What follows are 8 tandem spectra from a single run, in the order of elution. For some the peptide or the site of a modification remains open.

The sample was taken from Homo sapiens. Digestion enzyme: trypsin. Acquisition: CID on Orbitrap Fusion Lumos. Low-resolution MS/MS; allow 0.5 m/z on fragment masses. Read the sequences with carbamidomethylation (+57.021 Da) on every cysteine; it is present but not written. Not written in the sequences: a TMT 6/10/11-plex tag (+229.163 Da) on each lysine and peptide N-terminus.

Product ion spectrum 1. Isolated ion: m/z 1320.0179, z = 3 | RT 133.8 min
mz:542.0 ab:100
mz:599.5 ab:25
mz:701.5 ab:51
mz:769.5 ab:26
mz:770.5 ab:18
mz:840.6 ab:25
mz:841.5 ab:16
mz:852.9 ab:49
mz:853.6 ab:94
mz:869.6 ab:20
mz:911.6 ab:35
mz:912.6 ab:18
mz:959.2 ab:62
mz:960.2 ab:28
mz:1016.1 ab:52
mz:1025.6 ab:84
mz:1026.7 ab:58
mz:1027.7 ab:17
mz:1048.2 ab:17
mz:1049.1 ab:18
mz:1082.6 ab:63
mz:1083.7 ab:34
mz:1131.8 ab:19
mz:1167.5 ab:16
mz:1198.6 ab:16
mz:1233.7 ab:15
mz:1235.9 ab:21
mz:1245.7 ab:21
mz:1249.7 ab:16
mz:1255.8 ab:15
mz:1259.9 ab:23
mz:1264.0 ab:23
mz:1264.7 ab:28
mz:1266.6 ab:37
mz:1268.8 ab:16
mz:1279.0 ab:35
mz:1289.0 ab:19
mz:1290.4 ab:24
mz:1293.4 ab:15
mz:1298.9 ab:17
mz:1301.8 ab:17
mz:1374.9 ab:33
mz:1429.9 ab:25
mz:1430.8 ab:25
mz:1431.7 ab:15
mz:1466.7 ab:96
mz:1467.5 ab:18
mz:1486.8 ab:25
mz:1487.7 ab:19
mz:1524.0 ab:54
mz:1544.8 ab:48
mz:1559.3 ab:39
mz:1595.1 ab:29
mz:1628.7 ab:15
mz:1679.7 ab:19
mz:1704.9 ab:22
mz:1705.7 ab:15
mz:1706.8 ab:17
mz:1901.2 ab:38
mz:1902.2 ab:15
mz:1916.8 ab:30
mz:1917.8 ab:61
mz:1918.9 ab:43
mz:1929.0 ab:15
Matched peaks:
* 542.0 = y8^2
* 1466.7 = b26^2 or y25^2
* 1025.6 = y7
* 1082.6 = y8
* 959.2 = y15^2
* 1026.7 = y7 M+1
* 1524.0 = y26^2
* 701.5 = y4
* 852.9 = y13^2
* 1544.8 = b27^2
* 1559.3 = y27^2
* 911.6 = b7
* 1083.7 = y8 M+1
* 1916.8 = y15
* 1595.1 = y28^2
* 769.5 = b5
* 840.6 = b6
* 1430.8 = b12
* 599.5 = b3 or y9^2
* 1264.0 = y21^2 or b22^2
* 1704.9 = y13
* 1235.9 = y20^2
* 869.6 = y6
* 1679.7 = y30^2
* 912.6 = b7 M+1
* 1268.8 = y10
* 841.5 = b6 M+1
* 1249.7 = b11-H2O
* 1705.7 = y13 M+1
* 1628.7 = b29^2
Rank 1: LQQGLAAN[Deamidated]PSGYGPLTELPDWSYADGRPAPPMK selected as M+1 - leaning or LQQGLAANPSGYGPLTELPDWSYADGRPAPPMK selected as M+2 - doubtful
Organism: Homo sapiens | Neutral mass: 3957.032 Da (M+1 peak)

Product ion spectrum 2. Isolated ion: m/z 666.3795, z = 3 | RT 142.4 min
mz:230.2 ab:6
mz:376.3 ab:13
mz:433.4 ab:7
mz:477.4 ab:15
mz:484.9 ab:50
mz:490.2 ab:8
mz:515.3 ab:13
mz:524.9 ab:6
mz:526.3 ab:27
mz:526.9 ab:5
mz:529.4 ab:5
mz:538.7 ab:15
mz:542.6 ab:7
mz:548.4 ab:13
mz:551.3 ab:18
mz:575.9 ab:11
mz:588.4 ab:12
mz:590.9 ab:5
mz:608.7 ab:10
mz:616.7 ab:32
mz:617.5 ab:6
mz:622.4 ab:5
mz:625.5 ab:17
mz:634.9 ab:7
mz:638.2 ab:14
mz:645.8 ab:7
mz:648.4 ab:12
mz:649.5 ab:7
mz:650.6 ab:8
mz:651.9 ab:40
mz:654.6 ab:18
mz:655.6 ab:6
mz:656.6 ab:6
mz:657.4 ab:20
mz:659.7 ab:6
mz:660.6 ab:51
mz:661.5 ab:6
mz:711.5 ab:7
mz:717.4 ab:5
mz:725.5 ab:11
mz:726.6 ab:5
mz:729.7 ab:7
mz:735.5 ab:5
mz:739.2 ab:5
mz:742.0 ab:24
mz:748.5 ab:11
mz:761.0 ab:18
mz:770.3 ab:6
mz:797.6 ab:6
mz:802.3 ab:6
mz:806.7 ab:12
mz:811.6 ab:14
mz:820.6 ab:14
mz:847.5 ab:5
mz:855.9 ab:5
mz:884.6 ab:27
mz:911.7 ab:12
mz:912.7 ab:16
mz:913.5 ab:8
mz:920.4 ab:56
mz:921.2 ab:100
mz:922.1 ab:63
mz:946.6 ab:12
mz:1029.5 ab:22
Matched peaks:
* 660.6 = precursor-H2O^3
* 616.7 = b10-H2O^2
* 526.3 = b8^2
* 742.0 = y12^2
* 761.0 = b13^2
* 625.5 = b10^2
* 477.4 = y2
* 811.6 = b14^2
* 515.3 = b3
* 548.4 = y3
* 376.3 = y1
* 588.4 = a4
* 806.7 = y13^2
* 946.6 = y7
* 725.5 = b12^2
* 575.9 = b9^2
* 748.5 = y5
* 542.6 = y8^2
* 711.5 = b5-H2O
* 634.9 = y10^2
* 855.9 = y14^2
Rank 1: GVETIANDVVSLATK with a sodium ion in place of a proton (+21.982 Da); the site is not settled - fairly confident
Organism: Homo sapiens | Neutral mass: 1996.117 Da

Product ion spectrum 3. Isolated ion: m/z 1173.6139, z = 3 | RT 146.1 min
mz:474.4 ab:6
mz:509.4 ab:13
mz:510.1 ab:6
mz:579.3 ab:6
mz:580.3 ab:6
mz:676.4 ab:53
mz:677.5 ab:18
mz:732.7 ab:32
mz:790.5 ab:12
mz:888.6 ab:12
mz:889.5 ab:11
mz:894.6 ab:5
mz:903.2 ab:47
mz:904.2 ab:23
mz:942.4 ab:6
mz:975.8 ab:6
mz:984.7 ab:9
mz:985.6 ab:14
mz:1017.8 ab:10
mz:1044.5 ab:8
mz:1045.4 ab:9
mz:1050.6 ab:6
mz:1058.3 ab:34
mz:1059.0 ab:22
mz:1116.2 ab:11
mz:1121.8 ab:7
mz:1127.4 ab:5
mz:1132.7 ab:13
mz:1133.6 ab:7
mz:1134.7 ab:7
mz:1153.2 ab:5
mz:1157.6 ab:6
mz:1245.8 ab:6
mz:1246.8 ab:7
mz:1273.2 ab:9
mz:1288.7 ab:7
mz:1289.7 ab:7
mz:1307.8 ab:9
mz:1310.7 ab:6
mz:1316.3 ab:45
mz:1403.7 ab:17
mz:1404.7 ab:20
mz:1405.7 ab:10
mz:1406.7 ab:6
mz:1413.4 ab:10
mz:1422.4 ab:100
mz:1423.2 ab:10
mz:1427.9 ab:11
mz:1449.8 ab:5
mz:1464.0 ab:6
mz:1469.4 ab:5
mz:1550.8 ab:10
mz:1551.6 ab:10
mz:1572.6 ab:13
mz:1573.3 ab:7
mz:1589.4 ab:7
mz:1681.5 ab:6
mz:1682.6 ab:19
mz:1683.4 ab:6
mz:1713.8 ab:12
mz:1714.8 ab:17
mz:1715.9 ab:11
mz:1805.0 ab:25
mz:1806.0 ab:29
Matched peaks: no assignments
Rank 1: unknown
Neutral mass: 3517.820 Da

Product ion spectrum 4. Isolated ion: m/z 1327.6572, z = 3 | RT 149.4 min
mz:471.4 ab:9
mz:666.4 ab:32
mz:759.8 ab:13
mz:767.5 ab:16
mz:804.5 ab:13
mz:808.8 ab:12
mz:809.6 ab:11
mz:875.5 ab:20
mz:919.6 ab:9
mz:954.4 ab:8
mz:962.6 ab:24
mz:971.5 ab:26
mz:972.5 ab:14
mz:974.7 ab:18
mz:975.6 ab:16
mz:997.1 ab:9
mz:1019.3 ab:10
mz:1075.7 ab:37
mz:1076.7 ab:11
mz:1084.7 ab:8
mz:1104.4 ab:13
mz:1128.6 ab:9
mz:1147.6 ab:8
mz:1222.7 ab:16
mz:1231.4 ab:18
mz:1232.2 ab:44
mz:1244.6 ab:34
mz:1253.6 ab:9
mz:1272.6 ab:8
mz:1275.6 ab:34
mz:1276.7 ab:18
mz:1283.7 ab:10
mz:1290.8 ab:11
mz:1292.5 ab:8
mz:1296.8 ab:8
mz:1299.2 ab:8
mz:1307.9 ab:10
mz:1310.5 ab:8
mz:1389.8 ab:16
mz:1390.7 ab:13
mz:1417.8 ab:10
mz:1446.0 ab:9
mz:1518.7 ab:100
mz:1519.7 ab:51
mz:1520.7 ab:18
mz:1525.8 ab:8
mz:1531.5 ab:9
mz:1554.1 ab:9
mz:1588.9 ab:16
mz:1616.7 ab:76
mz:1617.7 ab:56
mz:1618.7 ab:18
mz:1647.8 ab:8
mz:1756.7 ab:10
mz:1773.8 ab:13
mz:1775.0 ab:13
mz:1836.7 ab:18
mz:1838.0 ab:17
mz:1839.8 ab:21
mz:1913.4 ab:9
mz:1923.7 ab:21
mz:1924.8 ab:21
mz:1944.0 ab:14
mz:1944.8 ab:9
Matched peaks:
* 1518.7 = b11
* 1616.7 = y13
* 1617.7 = y13 M+1
* 1075.7 = b7 or y18^2
* 1275.6 = b9
* 1244.6 = y10
* 666.4 = y5
* 971.5 = y8
* 962.6 = y16^2
* 1923.7 = y16
* 1924.8 = y16 M+1
* 1839.8 = b31^2
* 875.5 = b5
* 1276.7 = b9 M+1
* 1836.7 = y15
* 1231.4 = b21^2 or y22^2
* 974.7 = b6
* 767.5 = y6
* 1389.8 = b10
* 1588.9 = y29^2
* 1944.0 = b16
* 804.5 = b4
* 1775.0 = b14 M+1
* 1390.7 = b10 M+1
* 1104.4 = y19^2
* 1773.8 = b14
* 1417.8 = y25^2
* 1019.3 = y17^2
* 1128.6 = b8-H2O
* 471.4 = b2
* 1084.7 = y9
Rank 1: LQFWAVTAENEPSAGLLSGYPFQCLGFTPEHQR selected as M+1 - leaning or LQFWAVTAENEPSAGLLSGYPFQ[Deamidated]CLGFTPEHQR - doubtful
Organism: Homo sapiens | Neutral mass: 3979.950 Da (M+1 peak)

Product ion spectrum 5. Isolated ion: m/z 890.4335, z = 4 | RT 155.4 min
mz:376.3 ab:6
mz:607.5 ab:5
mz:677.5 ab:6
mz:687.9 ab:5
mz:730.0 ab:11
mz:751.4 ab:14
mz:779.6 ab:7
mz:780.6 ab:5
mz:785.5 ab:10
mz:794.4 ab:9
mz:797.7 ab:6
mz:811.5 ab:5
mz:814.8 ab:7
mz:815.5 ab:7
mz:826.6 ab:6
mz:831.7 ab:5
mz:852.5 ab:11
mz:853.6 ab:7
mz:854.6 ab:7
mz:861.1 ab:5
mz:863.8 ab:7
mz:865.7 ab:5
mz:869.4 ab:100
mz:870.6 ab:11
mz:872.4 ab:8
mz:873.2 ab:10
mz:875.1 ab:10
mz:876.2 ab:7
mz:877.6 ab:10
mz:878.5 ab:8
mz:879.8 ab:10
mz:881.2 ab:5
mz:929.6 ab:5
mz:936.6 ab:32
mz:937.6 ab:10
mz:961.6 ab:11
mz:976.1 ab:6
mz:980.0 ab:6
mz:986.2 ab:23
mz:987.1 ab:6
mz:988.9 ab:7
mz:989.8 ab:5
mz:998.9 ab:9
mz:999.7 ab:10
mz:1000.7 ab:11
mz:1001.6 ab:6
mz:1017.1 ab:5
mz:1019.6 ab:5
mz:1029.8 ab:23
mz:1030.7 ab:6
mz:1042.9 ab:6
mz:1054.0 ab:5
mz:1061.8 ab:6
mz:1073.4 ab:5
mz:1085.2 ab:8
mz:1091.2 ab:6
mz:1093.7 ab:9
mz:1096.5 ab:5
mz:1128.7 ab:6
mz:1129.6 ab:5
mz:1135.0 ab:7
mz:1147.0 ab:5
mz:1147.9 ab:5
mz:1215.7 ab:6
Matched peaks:
* 936.6 = y14^2
* 1029.8 = y16^2
* 986.2 = y15^2
* 751.4 = b5
* 730.0 = y10^2
* 852.5 = b6
* 999.7 = b7
* 1093.7 = y17^2
* 794.4 = b12^2
* 998.9 = b24^3
* 853.6 = b6 M+1
* 1128.7 = b8
* 677.5 = y4
* 376.3 = y1
* 1129.6 = b8 M+1
* 929.6 = y6
Rank 1: GFGFITFEDEQSVDQAVNMHFHDIMGK selected as M+1 - fairly confident
Calculated monoisotopic mass: 3556.7161 Da | Intensity explained: 31% | Organism: Homo sapiens | Neutral mass: 3557.705 Da (M+1 peak)

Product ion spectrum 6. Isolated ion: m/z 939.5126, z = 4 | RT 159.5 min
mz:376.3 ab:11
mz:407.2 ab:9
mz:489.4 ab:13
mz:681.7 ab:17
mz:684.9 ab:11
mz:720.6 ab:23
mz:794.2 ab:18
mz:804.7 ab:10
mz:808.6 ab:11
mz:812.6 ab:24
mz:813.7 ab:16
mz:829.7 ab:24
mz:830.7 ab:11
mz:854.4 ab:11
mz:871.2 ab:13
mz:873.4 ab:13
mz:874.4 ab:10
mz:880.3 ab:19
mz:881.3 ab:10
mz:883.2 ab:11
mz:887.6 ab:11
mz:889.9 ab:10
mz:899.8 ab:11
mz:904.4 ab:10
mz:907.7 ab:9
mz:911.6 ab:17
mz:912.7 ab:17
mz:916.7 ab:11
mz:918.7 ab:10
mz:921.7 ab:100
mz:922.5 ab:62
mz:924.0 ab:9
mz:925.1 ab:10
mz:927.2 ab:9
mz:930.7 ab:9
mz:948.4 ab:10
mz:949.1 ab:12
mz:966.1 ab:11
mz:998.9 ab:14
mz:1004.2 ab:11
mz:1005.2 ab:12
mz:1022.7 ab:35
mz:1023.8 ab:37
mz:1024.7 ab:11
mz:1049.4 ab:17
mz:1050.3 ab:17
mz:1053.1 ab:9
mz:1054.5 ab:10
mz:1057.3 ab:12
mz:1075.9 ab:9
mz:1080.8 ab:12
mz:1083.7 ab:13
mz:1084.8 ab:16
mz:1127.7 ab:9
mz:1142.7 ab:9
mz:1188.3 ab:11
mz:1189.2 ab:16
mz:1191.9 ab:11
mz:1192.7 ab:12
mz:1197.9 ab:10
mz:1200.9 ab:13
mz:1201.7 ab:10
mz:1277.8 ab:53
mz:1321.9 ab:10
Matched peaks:
* 921.7 = b14-H2O^2
* 1022.7 = y7
* 812.6 = y5
* 1049.4 = y17^2
* 681.7 = y10^2
* 1084.8 = y18^2
* 813.7 = y5 M+1
* 998.9 = y16^2
* 489.4 = y2
* 899.8 = y14^2
* 376.3 = y1
* 948.4 = y15^2
* 930.7 = b14^2
* 1142.7 = b7
* 907.7 = y6-H2O
Rank 1: EQYESFEIIAFATTPDGYTPELPLPLIIK selected as M+1 - fairly confident
Calculated monoisotopic mass: 3753.0210 Da | Intensity explained: 31% | Organism: Homo sapiens | Neutral mass: 3754.021 Da (M+1 peak)

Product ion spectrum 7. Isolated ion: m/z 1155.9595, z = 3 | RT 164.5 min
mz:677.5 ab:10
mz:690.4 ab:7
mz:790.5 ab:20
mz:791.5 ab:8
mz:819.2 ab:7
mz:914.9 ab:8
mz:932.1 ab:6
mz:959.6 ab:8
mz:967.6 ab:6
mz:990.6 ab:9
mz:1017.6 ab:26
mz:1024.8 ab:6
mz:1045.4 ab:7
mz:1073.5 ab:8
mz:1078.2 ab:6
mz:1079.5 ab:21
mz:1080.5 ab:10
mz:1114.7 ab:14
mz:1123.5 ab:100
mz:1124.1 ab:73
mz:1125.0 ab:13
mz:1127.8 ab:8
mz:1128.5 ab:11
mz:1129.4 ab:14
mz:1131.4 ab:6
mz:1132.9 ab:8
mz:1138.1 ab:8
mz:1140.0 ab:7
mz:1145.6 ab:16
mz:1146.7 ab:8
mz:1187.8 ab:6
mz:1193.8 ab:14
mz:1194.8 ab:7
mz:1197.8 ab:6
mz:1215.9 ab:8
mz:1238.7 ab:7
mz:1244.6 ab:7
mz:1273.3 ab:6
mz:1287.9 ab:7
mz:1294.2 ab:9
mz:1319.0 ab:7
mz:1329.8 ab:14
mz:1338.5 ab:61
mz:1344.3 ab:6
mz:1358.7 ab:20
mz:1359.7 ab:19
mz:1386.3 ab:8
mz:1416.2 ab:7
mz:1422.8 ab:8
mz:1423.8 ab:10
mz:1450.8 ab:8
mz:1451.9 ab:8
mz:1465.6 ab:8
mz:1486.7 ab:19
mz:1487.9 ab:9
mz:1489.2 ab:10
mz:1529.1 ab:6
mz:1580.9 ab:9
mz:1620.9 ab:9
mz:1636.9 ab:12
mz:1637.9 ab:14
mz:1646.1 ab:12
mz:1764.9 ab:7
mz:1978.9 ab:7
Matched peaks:
* 1338.5 = b22^2
* 1017.6 = y8
* 1079.5 = b8
* 1358.7 = y11
* 790.5 = y6
* 1486.7 = y12
* 1359.7 = y11 M+1
* 1145.6 = y9
* 1193.8 = b9 or y20^2
* 1646.1 = b27^2
* 1636.9 = b13
* 1080.5 = b8 M+1
* 677.5 = y5
* 1487.9 = y12 M+1
* 914.9 = y15^2
* 1422.8 = b11
* 1215.9 = b20-H2O^2
* 1146.7 = y9 M+1
* 791.5 = y6 M+1
* 1764.9 = b14
* 1244.6 = y10
Rank 1: LPGLEQVLNTQDVQDVQNVQNILEM[Oxidation]LLR selected as M+1 - fairly confident
Calculated monoisotopic mass: 3463.8548 Da | Intensity explained: 39% | Organism: Homo sapiens | Neutral mass: 3464.857 Da (M+1 peak)

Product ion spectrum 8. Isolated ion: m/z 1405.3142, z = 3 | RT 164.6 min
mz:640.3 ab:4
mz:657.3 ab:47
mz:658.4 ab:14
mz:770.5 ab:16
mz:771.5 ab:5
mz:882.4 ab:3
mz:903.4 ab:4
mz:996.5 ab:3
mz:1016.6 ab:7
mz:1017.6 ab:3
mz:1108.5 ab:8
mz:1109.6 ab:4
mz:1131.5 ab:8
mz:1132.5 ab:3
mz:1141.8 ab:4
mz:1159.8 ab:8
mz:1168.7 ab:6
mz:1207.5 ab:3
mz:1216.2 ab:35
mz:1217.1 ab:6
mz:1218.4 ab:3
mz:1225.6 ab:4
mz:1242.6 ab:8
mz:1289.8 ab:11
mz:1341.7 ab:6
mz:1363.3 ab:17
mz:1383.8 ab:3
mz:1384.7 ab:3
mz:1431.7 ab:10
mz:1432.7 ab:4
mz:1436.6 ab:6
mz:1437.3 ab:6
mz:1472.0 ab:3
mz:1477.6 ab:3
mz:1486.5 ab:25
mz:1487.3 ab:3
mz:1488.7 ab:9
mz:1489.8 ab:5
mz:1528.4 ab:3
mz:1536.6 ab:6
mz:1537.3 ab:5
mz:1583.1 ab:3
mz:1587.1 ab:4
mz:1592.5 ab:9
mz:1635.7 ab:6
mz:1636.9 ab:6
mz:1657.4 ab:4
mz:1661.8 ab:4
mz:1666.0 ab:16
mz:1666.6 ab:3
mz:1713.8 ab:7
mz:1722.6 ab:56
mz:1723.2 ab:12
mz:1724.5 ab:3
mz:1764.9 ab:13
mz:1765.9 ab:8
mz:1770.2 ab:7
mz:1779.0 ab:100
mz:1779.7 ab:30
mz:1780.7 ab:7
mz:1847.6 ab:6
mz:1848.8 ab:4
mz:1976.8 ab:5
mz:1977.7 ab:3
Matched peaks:
* 1779.0 = b29^2
* 1722.6 = b28^2
* 657.3 = y6
* 1216.2 = b20-H2O^2
* 1486.5 = b24^2
* 1363.3 = b22^2
* 1666.0 = b27^2
* 770.5 = y7
* 658.4 = y6 M+1
* 1764.9 = y15
* 1289.8 = b21^2
* 1431.7 = b12
* 1592.5 = b26-H2O^2
* 1488.7 = y13
* 1131.5 = b9
* 1765.9 = y15 M+1
* 1242.6 = y11
* 1016.6 = b8
* 1168.7 = b19^2
* 1636.9 = y14 M+1
* 1635.7 = y14
* 1436.6 = b23^2
* 1341.7 = y12
* 1489.8 = y13 M+1
* 771.5 = y7 M+1
* 1976.8 = b16
* 1661.8 = b14
* 903.4 = b7
* 1432.7 = b12 M+1
* 640.3 = y6-NH3
* 1977.7 = b16 M+1
* 1017.6 = b8 M+1
* 1132.5 = b9 M+1
Rank 1: GGVDTDELDSNVDDWEEETIEFFVTEEIIPLGNQE selected as M+1 - fairly confident
Calculated monoisotopic mass: 4211.9273 Da | Intensity explained: 73% | Organism: Homo sapiens | Neutral mass: 4212.921 Da (M+1 peak)